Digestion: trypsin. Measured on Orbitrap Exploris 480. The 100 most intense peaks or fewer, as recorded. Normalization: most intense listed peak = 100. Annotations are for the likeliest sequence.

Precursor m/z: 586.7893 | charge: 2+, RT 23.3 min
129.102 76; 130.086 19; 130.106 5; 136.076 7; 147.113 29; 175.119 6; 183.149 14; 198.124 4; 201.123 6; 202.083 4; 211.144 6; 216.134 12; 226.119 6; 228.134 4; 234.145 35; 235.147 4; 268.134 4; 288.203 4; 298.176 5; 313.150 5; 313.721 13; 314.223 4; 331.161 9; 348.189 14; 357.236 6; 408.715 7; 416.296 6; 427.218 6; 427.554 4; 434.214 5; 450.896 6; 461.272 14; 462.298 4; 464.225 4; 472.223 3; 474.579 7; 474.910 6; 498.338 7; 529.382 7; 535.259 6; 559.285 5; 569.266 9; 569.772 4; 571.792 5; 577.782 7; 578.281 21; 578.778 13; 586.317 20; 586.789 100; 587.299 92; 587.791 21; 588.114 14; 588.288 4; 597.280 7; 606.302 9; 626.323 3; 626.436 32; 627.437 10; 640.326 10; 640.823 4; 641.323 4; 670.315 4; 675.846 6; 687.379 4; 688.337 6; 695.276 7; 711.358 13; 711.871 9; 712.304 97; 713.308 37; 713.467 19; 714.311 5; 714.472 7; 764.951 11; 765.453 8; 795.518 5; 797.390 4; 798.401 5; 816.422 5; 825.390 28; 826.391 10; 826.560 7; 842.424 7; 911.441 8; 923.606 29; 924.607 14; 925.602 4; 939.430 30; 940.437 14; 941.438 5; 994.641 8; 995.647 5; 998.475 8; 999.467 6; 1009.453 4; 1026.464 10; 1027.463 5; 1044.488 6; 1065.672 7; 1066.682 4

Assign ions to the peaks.
147.113,y1
234.145,y2
348.189,y3
461.272,y4
434.214,b4
597.280,b5
712.304,b6
825.390,b7
939.430,b8
1026.464,b9
129.102,y1-H2O
130.086,y1-NH3
216.134,y2-H2O
331.161,y3-NH3
695.276,b6-NH3
797.390,a7
911.441,a8
998.475,a9
577.782,prec-H2O++
578.281,prec-NH3++
586.789,prec++
202.083,int(NS)
228.134,int(IN)
136.076,immonium Y
130.106,y1-H2O iso1
235.147,y2 iso1
578.778,prec-NH3++ iso1
713.308,b6 iso1
714.311,b6 iso2
826.391,b7 iso1
940.437,b8 iso1
941.438,b8 iso2
1027.463,b9 iso1

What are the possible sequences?
RGYGYDINSK
Probability correct: 99%

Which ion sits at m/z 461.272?
Peak at m/z 461.272, assigned y4: the last 4 residues (INSK), charge 1+.

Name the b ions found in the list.
b4, b5, b6, b7, b8 and b9.

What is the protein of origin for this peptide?
Multiple inositol polyphosphate phosphatase 1 (minpp1a, A0A8P4GIA8), residues 305 to 314.

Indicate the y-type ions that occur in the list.
y1, y2, y3 and y4.